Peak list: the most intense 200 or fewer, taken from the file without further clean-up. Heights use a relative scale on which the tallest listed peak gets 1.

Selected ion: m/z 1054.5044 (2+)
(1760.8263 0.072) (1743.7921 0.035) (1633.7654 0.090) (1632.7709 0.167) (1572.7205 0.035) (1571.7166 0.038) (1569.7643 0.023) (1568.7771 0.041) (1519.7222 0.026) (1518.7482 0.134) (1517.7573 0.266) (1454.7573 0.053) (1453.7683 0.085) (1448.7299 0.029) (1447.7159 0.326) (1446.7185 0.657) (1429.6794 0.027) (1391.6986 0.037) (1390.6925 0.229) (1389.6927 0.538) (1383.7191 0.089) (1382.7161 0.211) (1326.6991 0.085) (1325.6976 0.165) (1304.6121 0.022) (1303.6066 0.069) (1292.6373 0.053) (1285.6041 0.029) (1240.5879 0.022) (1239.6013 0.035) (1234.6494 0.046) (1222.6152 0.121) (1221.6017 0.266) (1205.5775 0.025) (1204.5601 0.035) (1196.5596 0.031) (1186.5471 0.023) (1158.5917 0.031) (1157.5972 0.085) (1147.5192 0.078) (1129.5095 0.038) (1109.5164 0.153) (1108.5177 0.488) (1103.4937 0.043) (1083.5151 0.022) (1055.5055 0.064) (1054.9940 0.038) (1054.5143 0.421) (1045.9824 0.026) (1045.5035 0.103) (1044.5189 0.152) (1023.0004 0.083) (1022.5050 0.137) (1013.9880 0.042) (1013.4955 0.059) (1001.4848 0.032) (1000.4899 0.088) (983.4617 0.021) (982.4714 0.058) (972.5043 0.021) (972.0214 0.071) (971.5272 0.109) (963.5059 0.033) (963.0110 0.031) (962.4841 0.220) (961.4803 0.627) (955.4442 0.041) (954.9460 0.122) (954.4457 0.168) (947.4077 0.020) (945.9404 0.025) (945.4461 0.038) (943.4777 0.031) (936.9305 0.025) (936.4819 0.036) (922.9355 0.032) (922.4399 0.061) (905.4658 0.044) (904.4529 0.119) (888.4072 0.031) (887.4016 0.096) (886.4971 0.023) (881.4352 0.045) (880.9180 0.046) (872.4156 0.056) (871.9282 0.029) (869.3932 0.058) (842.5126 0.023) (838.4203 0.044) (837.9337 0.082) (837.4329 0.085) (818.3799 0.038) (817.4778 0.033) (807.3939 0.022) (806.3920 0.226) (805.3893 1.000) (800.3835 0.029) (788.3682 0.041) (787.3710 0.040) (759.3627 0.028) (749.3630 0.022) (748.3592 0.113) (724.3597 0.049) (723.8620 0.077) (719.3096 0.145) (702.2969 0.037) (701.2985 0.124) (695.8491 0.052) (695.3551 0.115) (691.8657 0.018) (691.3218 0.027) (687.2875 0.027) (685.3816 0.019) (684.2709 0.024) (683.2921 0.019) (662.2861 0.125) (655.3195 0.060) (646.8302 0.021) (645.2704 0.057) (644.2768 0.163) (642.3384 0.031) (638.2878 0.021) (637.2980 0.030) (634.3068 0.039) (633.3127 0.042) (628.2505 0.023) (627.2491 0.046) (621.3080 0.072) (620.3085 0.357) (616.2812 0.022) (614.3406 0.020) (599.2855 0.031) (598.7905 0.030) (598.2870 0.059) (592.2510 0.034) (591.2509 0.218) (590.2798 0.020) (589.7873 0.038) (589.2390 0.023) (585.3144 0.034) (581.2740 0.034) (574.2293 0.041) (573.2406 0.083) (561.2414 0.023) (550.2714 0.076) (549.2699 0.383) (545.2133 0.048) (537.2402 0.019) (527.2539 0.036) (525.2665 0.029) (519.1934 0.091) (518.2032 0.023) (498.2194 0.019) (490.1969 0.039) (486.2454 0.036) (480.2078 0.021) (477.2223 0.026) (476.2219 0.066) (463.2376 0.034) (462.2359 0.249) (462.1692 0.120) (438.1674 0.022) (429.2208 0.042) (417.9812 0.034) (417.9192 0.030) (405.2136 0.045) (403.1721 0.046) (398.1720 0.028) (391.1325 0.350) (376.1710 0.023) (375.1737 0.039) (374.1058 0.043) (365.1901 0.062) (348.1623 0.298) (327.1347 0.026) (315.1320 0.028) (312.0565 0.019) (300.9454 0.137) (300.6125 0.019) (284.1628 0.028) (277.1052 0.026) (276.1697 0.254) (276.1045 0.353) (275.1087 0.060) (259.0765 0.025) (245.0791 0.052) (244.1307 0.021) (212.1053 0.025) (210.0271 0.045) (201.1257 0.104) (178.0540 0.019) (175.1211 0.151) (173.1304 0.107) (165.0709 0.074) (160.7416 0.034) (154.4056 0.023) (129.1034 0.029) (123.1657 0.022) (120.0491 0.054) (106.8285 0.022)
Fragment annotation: y1+ 175.1211 | y2+ 276.1697 | y3+ 405.2136 | y4+ 462.2359 | y5+ 549.2699 | y6+ 620.3085 | y7+ 748.3592 | y8+ 805.3893 | y9+ 904.4529 | y10+ 961.4803 | y11+ 1108.5177 | y12+ 1221.6017 | y13+ 1292.6373 | y13++ 646.8302 | y14+ 1389.6927 | y14++ 695.3551 | y15+ 1446.7185 | y15++ 723.8620 | y16+ 1517.7573 | y17+ 1632.7709 | y18+ 1760.8263 | y18++ 880.9180 | y19++ 954.4457 | b2+ 201.1257 | b3+ 348.1623 | b4+ 476.2219 | b5+ 591.2509 | b6+ 662.2861 | b7+ 719.3096 | b9+ 887.4016 | b10+ 1000.4899 | b11+ 1147.5192 | b13+ 1303.6066 | y8-H2O+ 787.3710 | y8-NH3+ 788.3682 | y10-H2O+ 943.4777 | y11-CH4SO+ 1044.5189 | y12-CH4SO+ 1157.5972 | y14-CH4SO+ 1325.6976 | y15-CH4SO+ 1382.7161 | y15-NH3+ 1429.6794 | y15-CH4SO++ 691.8657 | y17-CH4SO+ 1568.7771 | y18-H2O++ 871.9282 | y18-NH3++ 872.4156 | y19-CH4SO++ 922.4399 | y19-H2O++ 945.4461 | b3-CH4SO+ 284.1628 | b5-CH4SO+ 527.2539 | b5-H2O+ 573.2406 | b5-NH3+ 574.2293 | b6-CH4SO+ 598.2870 | b6-H2O+ 644.2768 | b7-H2O+ 701.2985 | b9-H2O+ 869.3932 | b10-H2O+ 982.4714 | b10-NH3+ 983.4617 | b11-H2O+ 1129.5095 | b12-H2O+ 1186.5471 | b13-H2O+ 1285.6041 | a2+ 173.1304 | parent-CH4SO++ 1022.5050 | parent-H2O++ 1045.5035 | parent-NH3++ 1045.9824 | M(+15.99)Q internal 276.1045 | QDA internal 315.1320 | VM(+15.99)Q internal 375.1737 | M(+15.99)QD internal 391.1325 | PALM(+15.99) internal 429.2208 | M(+15.99)QDA internal 462.1692 | PALM(+15.99)G internal 486.2454 | PALM(+15.99)GV internal 585.3144 | M(+15.99)Q internal M+1 277.1052 | y4+ M+1 463.2376 | b4+ M+1 477.2223 | y5+ M+1 550.2714 | b5+ M+1 592.2510 | b6-CH4SO+ M+1 599.2855 | y6+ M+1 621.3080 | b7-H2O+ M+1 702.2969 | y15++ M+1 724.3597 | y7+ M+1 749.3630 | y8+ M+1 806.3920 | y8+ M+2 807.3939 | b9+ M+1 888.4072 | y19-CH4SO++ M+1 922.9355 | y19-H2O++ M+1 945.9404 | y19++ M+1 954.9460 | y19++ M+2 955.4442 | y10+ M+1 962.4841 | b10+ M+1 1001.4848 | parent-CH4SO++ M+1 1023.0004 | y11+ M+1 1109.5164 | y12-CH4SO+ M+1 1158.5917 | y12+ M+1 1222.6152 | b13+ M+1 1304.6121 | y14-CH4SO+ M+1 1326.6991 | y15-CH4SO+ M+1 1383.7191 | y14+ M+1 1390.6925 | y14+ M+2 1391.6986 | y15+ M+1 1447.7159 | y15+ M+2 1448.7299 | y16+ M+1 1518.7482 | y17+ M+1 1633.7654
Top hit: TVM(+15.99)QDAGPALM(+15.99)GVGQASGETR - 99%
Mods: oxidation on M3 and oxidation on M11
Chemical formula: C84H142N26O33S2
Theoretical neutral mass: 2106.9674 Da
Precursor mass error: +12.7 ppm
Explained intensity: 77%
Backbone bonds with an ion: 19 of 20
Residues the ladder does not order: T1-V2

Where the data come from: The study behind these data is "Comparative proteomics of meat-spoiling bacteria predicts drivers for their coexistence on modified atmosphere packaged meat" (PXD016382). Proteins were cut into peptides with trypsin. Instrument and fragmentation method: Q Exactive HF-X, HCD.